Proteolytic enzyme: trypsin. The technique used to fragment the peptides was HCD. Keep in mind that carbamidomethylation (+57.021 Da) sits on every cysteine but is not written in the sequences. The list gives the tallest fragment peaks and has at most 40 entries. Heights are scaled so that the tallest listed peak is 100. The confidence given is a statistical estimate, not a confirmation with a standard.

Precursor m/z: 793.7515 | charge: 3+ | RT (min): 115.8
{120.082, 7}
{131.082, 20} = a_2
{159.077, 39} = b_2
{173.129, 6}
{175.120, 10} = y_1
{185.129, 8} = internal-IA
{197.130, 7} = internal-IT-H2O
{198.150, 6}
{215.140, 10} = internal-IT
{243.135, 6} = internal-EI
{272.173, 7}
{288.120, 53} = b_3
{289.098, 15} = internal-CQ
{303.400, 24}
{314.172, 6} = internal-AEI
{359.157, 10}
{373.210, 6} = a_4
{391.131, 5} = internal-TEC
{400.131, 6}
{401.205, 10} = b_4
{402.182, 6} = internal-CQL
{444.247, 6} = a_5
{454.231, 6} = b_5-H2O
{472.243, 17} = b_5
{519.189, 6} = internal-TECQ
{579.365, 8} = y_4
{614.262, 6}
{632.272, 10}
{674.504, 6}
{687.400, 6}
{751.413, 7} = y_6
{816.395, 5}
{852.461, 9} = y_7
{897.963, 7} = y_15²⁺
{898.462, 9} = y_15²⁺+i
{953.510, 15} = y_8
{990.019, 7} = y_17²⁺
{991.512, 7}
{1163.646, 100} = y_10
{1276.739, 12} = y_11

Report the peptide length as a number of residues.
Residue count: 21.

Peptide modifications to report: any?
No.

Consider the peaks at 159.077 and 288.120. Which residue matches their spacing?
The step is 129.043; glutamate (E) has residue mass 129.043 and matches it.

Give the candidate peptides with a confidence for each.
SAEIAITECQLPITTGDYLKR
Confidence: secure

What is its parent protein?
pseudouridine 5'-phosphatase (Gs1l, E2QCN9), residues 58 to 78.

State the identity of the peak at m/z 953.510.
Identity of m/z 953.510: y_8 - the last 8 residues (TTGDYLKR), charge 1+.